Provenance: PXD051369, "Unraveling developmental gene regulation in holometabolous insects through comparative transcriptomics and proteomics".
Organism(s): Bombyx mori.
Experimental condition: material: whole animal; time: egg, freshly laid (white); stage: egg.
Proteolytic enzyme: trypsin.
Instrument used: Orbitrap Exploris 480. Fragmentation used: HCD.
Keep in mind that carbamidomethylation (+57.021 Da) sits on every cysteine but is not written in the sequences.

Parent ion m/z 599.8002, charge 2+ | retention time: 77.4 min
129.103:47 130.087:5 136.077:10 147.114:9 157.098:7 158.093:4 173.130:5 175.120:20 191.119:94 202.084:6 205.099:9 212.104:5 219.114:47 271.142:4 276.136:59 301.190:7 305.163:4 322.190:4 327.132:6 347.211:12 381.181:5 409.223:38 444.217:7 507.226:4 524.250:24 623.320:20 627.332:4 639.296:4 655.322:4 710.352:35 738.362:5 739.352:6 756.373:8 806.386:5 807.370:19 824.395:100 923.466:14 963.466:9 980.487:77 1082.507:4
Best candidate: AFGVNSVDSFR (99%)
Elemental formula: C53H79N15O17
Calculated monoisotopic mass: 1197.5778 Da
Bond coverage: 9 of 10
Observed mass: 1197.586 Da
Termini: one end was not made by the enzyme
Stretches of unproven order: A1-F2
Marked peaks: 129.103 [GV-CO internal], 157.098 [GV internal], 158.093 [y1-NH3+], 175.120 [y1+], 191.119 [a2+], 202.084 [NS internal], 205.099 [FG internal], 219.114 [b2+], 271.142 [GVN internal], 276.136 [b3+], 305.163 [y2-NH3+], 322.190 [y2+], 409.223 [y3+], 507.226 [y4-NH3+], 524.250 [y4+], 623.320 [y5+], 710.352 [y6+], 806.386 [y7-H2O+], 807.370 [y7-NH3+], 824.395 [y7+], 923.466 [y8+], 963.466 [y9-NH3+], 980.487 [y9+]